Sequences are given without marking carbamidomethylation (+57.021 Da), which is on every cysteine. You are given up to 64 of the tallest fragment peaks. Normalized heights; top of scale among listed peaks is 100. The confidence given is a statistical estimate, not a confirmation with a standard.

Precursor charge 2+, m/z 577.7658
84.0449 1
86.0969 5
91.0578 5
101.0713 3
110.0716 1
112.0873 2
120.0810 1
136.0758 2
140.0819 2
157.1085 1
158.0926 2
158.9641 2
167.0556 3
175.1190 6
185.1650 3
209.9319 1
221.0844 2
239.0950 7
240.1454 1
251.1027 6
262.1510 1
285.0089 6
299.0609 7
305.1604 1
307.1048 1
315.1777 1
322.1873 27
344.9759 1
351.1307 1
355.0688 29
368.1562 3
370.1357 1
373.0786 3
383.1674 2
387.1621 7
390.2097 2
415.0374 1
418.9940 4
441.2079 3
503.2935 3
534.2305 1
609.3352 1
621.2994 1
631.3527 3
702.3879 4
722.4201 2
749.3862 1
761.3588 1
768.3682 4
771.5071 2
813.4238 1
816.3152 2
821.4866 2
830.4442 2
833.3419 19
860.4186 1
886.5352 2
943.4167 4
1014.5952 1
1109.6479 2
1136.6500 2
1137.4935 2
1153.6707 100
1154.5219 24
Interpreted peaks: 175.1190 is y1 +R | 322.1873 is y2 +F | 621.2994 is y5 +PSD | 768.3682 is y6 +F | 387.1621 is b3 +RDD | 534.2305 is b4 +F | 833.3419 is b7 +PSD | 157.1085 is y1-18 | 158.0926 is y1-17 | 305.1604 is y2-17 | 370.1357 is b3-17 | 816.3152 is b7-17 | 1154.5219 is prec | 112.0873 is imm R-17 | 120.0810 is imm F
Proposed sequence: RDDFPSDFR
Confidence: 99%
Modifications: none
Chemical formula: C50H71N15O17
Theoretical neutral mass: 1153.5152 Da
Mass error: +1.6 ppm
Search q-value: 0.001
Source protein: Putative Surface associated S-layer protein (NCAV_0187, A0A2K5AP30)
Residues: 1093-1101
Species: Candidatus Nitrosocaldus

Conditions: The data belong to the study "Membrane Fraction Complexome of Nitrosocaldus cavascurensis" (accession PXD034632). Sample organism: Candidatus Nitrosocaldus cavascurensis. Sample conditions: material: cell membrane fraction; medium: freshwater medium with 1 mM ammonium chloride and 1 mM pyruvate; setting: bioreactor batch culture at 68 °C, pH 7.0; extract: n-dodecyl-beta-D-maltoside solubilized membrane proteins, blue-native PAGE gel bands. Proteins were cut into peptides with trypsin. Instrument used: Q Exactive HF. Multiply charged fragments may be listed at their singly charged m/z, since the data were charge-deconvoluted.